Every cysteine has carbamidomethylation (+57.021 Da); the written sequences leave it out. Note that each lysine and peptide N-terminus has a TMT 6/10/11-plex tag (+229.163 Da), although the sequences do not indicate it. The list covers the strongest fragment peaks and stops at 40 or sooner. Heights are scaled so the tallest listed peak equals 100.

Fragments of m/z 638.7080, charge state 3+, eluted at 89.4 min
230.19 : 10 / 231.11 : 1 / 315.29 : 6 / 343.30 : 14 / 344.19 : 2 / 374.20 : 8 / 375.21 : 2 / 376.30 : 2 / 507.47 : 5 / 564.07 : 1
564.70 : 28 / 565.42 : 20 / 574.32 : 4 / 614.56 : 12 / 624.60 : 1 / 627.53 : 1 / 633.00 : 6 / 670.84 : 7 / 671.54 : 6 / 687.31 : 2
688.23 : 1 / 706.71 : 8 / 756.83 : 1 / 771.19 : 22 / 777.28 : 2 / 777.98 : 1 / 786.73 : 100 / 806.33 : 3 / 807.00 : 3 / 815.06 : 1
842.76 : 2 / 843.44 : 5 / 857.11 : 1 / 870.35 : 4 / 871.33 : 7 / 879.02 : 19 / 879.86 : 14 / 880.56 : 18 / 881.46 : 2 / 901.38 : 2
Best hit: LPSKEDVIAEAQR (0.99)
Theoretical neutral mass: 1913.0988 Da
Intensity explained: 58%
Cleavages seen: 7 of 12
Source protein: dihydropyrimidine dehydrogenase (NADP(+)) (PAPYR_2780, A0ABQ8UP25)
Residues: 65-77
Organism: Paratrimastix pyriformis
Order not shown by the fragments: P2-E5, A11-R13
Annotation:
315.29: a1
343.30: b1
374.20: y3
375.21: y3 isotope
564.70: b6(2+)
574.32: y5
614.56: b7(2+)
687.31: y6
688.23: y6 isotope
706.71: b9(2+)
771.19: b10(2+)
786.73: y12(2+)
901.38: y8

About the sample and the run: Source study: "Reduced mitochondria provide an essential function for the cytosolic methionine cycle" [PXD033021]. Source organism: Paratrimastix pyriformis. Recorded for this sample: material: cells; tmt channels: differential centrifugation subcellular fractions (LOPIT). Proteolysis: trypsin. Spectra were recorded on Orbitrap Fusion using CID fragmentation. The fragment scans are low resolution (about ±0.5 m/z).